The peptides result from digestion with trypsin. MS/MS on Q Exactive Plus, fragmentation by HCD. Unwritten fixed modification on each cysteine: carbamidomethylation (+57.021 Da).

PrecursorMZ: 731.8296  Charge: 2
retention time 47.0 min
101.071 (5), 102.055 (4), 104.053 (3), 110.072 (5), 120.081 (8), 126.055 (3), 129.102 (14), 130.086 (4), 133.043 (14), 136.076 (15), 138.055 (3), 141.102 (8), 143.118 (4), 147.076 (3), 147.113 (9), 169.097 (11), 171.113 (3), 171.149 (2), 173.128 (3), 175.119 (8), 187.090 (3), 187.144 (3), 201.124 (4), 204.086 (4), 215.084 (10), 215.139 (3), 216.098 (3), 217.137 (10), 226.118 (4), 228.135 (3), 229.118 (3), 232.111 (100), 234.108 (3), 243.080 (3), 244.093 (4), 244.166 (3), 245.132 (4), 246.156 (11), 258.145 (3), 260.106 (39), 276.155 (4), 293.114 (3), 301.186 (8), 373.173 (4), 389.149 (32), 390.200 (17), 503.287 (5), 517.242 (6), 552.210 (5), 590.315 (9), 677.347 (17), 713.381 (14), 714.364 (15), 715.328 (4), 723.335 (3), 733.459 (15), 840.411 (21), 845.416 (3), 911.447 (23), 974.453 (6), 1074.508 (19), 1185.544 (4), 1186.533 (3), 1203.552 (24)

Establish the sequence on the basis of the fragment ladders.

Precursor (2+) at m/z 731.8296: neutral mass 1461.645 Da.

From a start of water plus a proton (19.018), the y ions read from the C-terminal end:
y1 147.113: +128.095 = K
y2 276.155: +129.042 = E
y3 390.200: +114.045 = N
y4 503.287: +113.087 = L/I
y5 590.315: +87.028 = S
y6 677.347: +87.032 = S
y7 840.411: +163.064 = Y
y8 911.447: +71.036 = A
y9 1074.508: +163.061 = Y
y10 1203.552: +129.044 = E
From the end of the y ladder to the whole peptide (MH+): 259.10 = perhaps C(+57.02) + V, or M + Q (order unknown)

b ladder (N-terminus first), start = proton (1.007):
b2 260.106: +259.099 = perhaps C(+57.02) + V, or M + Q (order unknown)
b3 389.149: +129.043 = E
b4 552.210: +163.061 = Y

What the steps support is <gap 259.099>EYAYSSLNEK; they leave the rest open. L is written for L/I.

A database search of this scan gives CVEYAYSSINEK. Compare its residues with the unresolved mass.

The gap of 259.099 is C[Carbamidomethyl]V, calculated 259.099.
Calculated mass 1461.645 Da; observed 1461.645 Da.

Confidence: very strong
Identified fragments: y1 at 147.113, y2 at 276.155, y3 at 390.200, y4 at 503.287, y5 at 590.315, y6 at 677.347, y7 at 840.411, y8 at 911.447, y9 at 1074.508, y10 at 1203.552, b2 at 260.106, b3 at 389.149, b4 at 552.210, y1-H2O at 129.102, y1-NH3 at 130.086, y2-H2O at 258.145, y3-NH3 at 373.173, y10-H2O at 1185.544, y10-NH3 at 1186.533, a1 at 133.043, a2 at 232.111, int SI-CO at 173.128, int SI at 201.124, int NE-CO at 216.098, int IN at 228.135, int VE at 229.118, int NE at 244.093, int EY at 293.114, imm. E at 102.055, imm. Y at 136.076